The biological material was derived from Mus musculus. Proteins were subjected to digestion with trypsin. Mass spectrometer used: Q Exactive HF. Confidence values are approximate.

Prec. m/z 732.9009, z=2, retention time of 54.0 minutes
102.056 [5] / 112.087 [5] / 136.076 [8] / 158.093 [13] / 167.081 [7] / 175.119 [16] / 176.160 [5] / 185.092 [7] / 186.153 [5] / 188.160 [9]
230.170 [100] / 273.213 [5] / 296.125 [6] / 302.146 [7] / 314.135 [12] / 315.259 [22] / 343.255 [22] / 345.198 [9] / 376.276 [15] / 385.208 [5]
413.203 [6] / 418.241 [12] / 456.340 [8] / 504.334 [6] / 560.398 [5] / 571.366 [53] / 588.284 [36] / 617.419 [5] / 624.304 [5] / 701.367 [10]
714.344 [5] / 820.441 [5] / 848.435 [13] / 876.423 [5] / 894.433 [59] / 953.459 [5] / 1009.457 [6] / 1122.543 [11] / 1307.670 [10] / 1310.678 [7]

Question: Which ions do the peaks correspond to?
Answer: {"102.056": "immonium E", "112.087": "immonium R-NH3", "136.076": "immonium Y", "158.093": "y_1-NH3+", "167.081": "int(PS-H2O)", "175.119": "y_1+", "185.092": "int(PS)", "230.170": "intact tag", "296.125": "int(PSE-H2O)", "302.146": "y_3-NH3+", "314.135": "int(PSE)", "315.259": "a_1+", "343.255": "b_1+", "413.203": "int(PSEV)", "418.241": "y_4+", "456.340": "b_2+", "571.366": "b_3+", "714.344": "y_7-NH3+", "876.423": "y_8-H2O+", "894.433": "y_8+", "1009.457": "y_9+", "1122.543": "y_10+"}

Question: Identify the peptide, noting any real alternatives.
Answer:
* (tmt)-ILDYPSEVSGR, probability 99%
Probably co-isolated: (tmt)-DQDIFIQK(tmt), charge 2, m/z 732.93; its peaks: y_1+ 376.276, y_2+ 504.334, b_3+ 588.284, y_3+ 617.419, b_4+ 701.367, b_5+ 848.435